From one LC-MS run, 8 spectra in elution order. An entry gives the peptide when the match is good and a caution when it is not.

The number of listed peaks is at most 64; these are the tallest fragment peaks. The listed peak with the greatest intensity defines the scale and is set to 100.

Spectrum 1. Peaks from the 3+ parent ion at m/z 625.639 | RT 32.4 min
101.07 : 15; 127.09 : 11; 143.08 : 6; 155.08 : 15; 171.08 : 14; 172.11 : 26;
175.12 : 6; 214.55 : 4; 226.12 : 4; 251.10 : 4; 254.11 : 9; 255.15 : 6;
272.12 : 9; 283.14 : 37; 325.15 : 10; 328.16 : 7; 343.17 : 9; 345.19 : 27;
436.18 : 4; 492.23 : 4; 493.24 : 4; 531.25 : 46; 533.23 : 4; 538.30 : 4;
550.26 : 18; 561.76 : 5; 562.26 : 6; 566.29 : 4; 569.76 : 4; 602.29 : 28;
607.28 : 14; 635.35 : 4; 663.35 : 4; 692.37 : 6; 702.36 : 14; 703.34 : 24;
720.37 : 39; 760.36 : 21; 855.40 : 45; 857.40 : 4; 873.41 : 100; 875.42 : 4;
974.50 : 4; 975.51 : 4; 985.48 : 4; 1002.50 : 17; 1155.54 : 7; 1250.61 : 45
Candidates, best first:
1. GPP(ox)GPQGLPGQP(ox)GTAGEP(ox)GR (moderate)
2. GP(ox)PGPQGLPGQP(ox)GTAGEP(ox)GR (very weak)
Peak assignments for the first candidate: 101.07 = Q immonium | 127.09 = a2 | 143.08 = int. P(ox)G-CO | 155.08 = b2 | 171.08 = int. P(ox)G | 175.12 = y1 | 226.12 = int. PQ | 254.11 = int. P(ox)GT-H2O | 272.12 = int. P(ox)GT | 283.14 = int. GPQ | 325.15 = b4 | 328.16 = y3-NH3 | 343.17 = y7-H2O++ | 345.19 = y3 | 492.23 = y10-H2O++ | 493.24 = int. PP(ox)GPQ | 531.25 = y5 | 533.23 = b6-NH3 | 550.26 = b6 | 566.29 = int. P(ox)GPQGL | 569.76 = y12-NH3++ | 602.29 = y6 | 607.28 = b7 | 692.37 = a8 | 702.36 = b8-H2O | 703.34 = y7 | 720.37 = b8 | 760.36 = y8 | 855.40 = y9-H2O | 873.41 = y9 | 974.50 = a11 | 975.51 = a11 M+1 | 985.48 = b11-NH3 | 1002.50 = b11 | 1155.54 = y12 | 1250.61 = y13-H2O

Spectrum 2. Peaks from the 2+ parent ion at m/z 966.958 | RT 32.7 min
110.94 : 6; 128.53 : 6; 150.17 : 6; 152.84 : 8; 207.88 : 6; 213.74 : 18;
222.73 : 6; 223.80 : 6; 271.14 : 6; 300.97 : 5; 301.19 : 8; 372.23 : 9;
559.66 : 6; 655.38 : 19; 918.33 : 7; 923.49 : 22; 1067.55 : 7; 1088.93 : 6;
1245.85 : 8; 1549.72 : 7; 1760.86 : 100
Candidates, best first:
1. DGPP(ox)GPAGNSGSPGNP(ox)GIAGPK (very weak)
Peak assignments: 301.19 = y3 | 372.23 = y4 | 655.38 = y7 | 923.49 = y10 | 1067.55 = y12 | 1760.86 = y20

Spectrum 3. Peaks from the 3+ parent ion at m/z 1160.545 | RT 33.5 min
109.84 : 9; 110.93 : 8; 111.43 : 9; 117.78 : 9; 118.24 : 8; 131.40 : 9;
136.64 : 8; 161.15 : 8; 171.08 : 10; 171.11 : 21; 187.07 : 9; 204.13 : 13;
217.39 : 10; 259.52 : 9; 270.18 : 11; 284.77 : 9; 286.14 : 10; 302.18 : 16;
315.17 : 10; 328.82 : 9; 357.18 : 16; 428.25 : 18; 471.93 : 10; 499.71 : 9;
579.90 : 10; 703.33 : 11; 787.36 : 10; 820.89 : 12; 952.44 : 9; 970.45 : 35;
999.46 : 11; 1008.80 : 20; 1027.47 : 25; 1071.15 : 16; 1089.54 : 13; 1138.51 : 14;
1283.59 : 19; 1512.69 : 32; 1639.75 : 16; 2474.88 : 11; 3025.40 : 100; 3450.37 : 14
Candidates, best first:
1. GLVGEP(ox)GP(ox)AGSKGESGNKGEP(ox)GSVGAQGPP(ox)GPSGEEGK (very weak)
Peak assignments: 171.11 = b2 | 204.13 = y2 | 270.18 = b3 | 286.14 = int. VGE | 315.17 = y3-H2O | 357.18 = int. P(ox)GSV | 703.33 = y7 | 952.44 = y10-H2O | 970.45 = y10 | 1027.47 = y11 | 1138.51 = y12-NH3 | 1283.59 = y14 | 1512.69 = y33++ | 1639.75 = y18

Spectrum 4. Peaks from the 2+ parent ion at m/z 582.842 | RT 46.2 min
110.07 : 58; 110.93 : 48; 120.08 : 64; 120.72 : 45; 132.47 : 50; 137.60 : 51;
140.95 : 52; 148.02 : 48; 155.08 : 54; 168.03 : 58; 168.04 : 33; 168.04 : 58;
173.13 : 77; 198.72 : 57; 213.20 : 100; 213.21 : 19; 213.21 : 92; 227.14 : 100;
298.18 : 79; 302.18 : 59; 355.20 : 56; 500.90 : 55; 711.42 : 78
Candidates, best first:
1. (fo)-VVAGVATALAHK (very weak)
Peak assignments: 110.07 = H immonium | 227.14 = b2 | 298.18 = b3 | 355.20 = b4 | 711.42 = y7

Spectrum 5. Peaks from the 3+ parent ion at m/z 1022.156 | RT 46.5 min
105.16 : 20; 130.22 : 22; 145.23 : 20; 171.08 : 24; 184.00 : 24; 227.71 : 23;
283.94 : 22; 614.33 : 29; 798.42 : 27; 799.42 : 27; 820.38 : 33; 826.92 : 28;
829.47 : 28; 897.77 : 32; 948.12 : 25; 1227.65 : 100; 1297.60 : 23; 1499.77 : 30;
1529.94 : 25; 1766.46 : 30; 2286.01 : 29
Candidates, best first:
1. GFP(ox)GP(ox)P(ox)GPDGLPGSMGPP(ox)GTPSVDHGFLVTR (very weak)
2. GFP(ox)GPP(ox)GPDGLP(ox)GSMGP(ox)PGTPSVDHGFLVTR (very weak)
Peak assignments for the first candidate: 614.33 = y11++ | 798.42 = y15++ | 826.92 = y16++ | 829.47 = y7 | 1227.65 = y11

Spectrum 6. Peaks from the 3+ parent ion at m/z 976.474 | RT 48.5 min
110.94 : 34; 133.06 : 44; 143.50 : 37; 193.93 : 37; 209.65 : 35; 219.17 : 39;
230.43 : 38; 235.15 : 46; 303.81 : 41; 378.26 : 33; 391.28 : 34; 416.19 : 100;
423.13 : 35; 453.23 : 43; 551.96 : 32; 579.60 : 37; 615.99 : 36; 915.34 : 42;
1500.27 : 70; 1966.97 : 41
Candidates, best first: unknown

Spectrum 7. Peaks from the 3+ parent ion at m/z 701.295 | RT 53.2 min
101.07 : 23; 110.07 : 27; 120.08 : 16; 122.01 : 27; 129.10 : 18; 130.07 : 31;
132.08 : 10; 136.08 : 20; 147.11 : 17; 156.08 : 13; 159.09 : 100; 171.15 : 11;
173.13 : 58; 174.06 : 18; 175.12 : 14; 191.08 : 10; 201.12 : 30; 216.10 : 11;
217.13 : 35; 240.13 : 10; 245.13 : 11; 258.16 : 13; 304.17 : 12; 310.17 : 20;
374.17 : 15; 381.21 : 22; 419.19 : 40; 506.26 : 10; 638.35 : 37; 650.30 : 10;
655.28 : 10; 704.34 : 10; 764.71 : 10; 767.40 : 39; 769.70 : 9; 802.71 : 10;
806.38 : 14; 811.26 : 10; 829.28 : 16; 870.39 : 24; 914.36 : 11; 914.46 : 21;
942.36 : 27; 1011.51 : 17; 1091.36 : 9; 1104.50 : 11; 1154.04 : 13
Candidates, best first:
1. GWGP(ox)HC(mmts)EIC(mmts)PFEGTVAYK (weak)
2. GW(ox)GPHC(mmts)EIC(mmts)PFEGTVAYK (very weak)
Peak assignments for the first candidate: 110.07 = H immonium | 120.08 = F immonium | 129.10 = y1-H2O | 136.08 = Y immonium | 147.11 = y1 | 159.09 = W immonium | 173.13 = int. TV-CO | 201.12 = int. TV | 217.13 = int. PF-CO | 245.13 = int. PF | 310.17 = y2 | 374.17 = int. PFE | 381.21 = y3 | 506.26 = y9++ | 638.35 = y6 | 767.40 = y7 | 811.26 = b7-H2O | 829.28 = b7 | 914.36 = a8 | 914.46 = y8 | 942.36 = b8 | 1011.51 = y9 | 1091.36 = b9

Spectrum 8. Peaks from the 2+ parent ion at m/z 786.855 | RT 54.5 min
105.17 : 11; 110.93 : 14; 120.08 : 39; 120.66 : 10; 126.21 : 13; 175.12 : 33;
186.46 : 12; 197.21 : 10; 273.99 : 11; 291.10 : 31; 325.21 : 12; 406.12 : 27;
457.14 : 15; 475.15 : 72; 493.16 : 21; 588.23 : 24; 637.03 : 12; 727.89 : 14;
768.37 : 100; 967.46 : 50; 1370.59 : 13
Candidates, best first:
1. (fo)-DFDSLAQPSFFDR (strong)
Modified residues: formylation on the N-terminus
Molecular formula: C71H97N17O24
Backbone bonds with an ion: 6 of 12
Peak assignments: 120.08 = F immonium | 175.12 = y1 | 291.10 = b2 | 406.12 = b3 | 475.15 = b4-H2O | 493.16 = b4 | 588.23 = b5-H2O | 768.37 = y6 | 967.46 = y8

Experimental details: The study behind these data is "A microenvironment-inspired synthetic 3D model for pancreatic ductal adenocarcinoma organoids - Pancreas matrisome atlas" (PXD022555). The analysed material came from Mus musculus. Atlas of the normal mouse pancreas matrisome, built to inform a synthetic 3D matrix for pancreatic ductal adenocarcinoma organoids. Extracellular matrix proteins from normal pancreata of 10 C57BL/6 mice were profiled by label-free LC-MS/MS. Conditions of this sample: strain: C57BL/6; material: pancreas; health: normal; extract: extracellular matrix proteins. For digestion, trypsin was used. Mass spectrometer used: Q Exactive HF-X.